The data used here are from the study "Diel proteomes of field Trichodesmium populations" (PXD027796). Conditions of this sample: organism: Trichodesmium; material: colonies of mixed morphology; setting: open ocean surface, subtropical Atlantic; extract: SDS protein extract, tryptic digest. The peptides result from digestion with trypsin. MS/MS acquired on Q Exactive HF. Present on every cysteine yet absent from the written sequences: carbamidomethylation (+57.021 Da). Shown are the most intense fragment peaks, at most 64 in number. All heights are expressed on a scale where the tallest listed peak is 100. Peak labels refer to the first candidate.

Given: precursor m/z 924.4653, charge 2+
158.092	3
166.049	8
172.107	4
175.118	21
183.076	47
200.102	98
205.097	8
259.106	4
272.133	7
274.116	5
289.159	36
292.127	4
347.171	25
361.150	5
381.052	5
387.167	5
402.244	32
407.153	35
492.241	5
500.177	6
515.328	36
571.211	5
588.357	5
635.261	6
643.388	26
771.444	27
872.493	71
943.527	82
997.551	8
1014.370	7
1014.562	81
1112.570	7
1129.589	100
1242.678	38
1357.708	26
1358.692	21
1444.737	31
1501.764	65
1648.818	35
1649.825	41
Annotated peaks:
y10 1129.589
b2 200.102
y8 943.527
y9 1014.562
y7 872.493
y14 1501.764
b2-17 183.076
y15 isotope 1649.825
y11 1242.678
y4 515.328
y2 289.159
y15 1648.818
internal-FGSD 407.153
y3 402.244
y13 1444.737
y6 771.444
y12 1357.708
y5 643.388
b3 347.171
y1 175.118
internal-FG 205.097
y9-17 997.551
y2-17 272.133
y10-17 1112.570
b4-17 387.167
internal-FGS-18 274.116
a2 172.107
internal-FGS 292.127
y1-17 158.092
Call: AQFGSDLDAATQQLLNR
ID confidence: 99%
Modifications: none
Theoretical neutral mass: 1846.9173 Da
Error: -0.7 ppm
Intensity explained: 93%
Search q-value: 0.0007
Observed mass: 1846.916 Da
Order not fixed by the main ion series: A1-Q2